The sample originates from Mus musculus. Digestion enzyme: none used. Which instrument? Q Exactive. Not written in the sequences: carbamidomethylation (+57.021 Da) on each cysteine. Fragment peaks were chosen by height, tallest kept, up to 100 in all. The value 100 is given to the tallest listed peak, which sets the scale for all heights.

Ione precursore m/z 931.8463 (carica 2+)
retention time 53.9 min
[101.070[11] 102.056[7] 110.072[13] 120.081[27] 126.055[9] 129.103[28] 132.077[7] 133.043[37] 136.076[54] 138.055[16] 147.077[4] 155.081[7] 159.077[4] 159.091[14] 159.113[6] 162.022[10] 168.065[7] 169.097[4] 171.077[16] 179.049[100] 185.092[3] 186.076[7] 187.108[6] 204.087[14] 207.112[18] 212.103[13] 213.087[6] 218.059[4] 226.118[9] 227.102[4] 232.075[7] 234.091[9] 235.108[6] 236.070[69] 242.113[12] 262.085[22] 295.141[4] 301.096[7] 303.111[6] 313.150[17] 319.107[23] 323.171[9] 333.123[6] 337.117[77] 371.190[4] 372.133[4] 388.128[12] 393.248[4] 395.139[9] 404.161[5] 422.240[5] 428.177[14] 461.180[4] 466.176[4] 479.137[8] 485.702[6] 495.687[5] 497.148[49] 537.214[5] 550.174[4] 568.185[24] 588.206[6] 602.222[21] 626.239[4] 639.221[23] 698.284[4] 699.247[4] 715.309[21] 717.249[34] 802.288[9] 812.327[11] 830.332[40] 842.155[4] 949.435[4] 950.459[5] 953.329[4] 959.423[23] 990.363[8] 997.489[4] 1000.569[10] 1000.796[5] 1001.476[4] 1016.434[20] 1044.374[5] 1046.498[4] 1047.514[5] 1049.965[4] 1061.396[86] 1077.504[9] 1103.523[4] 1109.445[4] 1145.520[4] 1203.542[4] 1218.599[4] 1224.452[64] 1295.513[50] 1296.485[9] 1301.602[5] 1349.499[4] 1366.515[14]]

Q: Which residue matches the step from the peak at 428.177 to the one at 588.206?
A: Observed difference: 160.029. Matching residue: cysteine (C) with carbamidomethylation. Residue mass: 160.031.

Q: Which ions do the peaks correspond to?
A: 102.056 (imm(E)), 133.043 (imm(C(cam))), 136.076 (imm(Y)), 159.077 (internal-TG), 179.049 (y1+), 185.092 (a2+), 207.112 (internal-AY-CO), 212.103 (internal-PN), 213.087 (b2+), 218.059 (y2-H2O+), 232.075 (internal-CA), 234.091 (internal-TC-CO), 235.108 (internal-AY), 236.070 (y2+), 262.085 (internal-TC), 295.141 (internal-PNT-H2O), 303.111 (internal-AAC), 313.150 (internal-PNT), 319.107 (y3-H2O+), 333.123 (internal-ACT), 337.117 (y3+), 395.139 (internal-CAY), 404.161 (internal-AACT), 428.177 (b4+), 466.176 (internal-CAYA), 479.137 (y4-H2O+), 497.148 (y4+), 550.174 (y5-H2O+), 568.185 (y5+), 588.206 (b5+), 602.222 (internal-PNTCE), 639.221 (y6+), 715.309 (internal-PNTCEI), 717.249 (b6+), 802.288 (y7+), 812.327 (b7-H2O+), 830.332 (b7+), 990.363 (b8+), 1044.374 (b9-NH3+), 1061.396 (b9+), 1224.452 (b10+), 1295.513 (b11+), 1349.499 (b12-NH3+)

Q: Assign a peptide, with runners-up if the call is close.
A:
  DPNTCEICAYAACTGC, 0.99

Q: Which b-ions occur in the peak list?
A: b2, b4, b5, b6, b7, b8, b9, b10 and b11.

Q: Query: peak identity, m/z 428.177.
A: The ion b4+ gives the peak at m/z 428.177; it corresponds to the first 4 residues (DPNT), charge 1+.

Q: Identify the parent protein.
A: Guanylin (Guca2a, P33680), residues 101 to 116.